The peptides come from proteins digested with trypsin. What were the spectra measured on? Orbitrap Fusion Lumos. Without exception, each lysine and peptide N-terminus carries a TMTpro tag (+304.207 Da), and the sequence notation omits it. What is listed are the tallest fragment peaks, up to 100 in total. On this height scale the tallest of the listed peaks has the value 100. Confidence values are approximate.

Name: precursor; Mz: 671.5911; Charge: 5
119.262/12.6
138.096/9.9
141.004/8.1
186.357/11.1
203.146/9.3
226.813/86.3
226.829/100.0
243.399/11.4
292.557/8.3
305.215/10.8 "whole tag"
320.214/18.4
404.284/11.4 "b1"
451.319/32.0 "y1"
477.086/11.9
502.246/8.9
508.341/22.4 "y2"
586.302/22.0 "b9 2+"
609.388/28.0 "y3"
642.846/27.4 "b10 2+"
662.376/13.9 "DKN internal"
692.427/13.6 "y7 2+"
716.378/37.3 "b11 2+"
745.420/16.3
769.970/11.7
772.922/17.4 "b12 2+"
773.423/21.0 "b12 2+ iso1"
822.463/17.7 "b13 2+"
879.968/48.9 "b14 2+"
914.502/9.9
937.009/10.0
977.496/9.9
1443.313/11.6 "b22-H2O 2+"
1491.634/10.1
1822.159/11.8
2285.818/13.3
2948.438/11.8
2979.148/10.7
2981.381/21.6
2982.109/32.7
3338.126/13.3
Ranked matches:
- VVSGGTDNHLFLVDLVDKNLTGK (confidence 99%)
Mods: only the fixed ones | Elemental formula: C132[13C]21H252N32[15N]6O44 | Mass error: +0.4 ppm | Precursor neutral mass: 3352.919 Da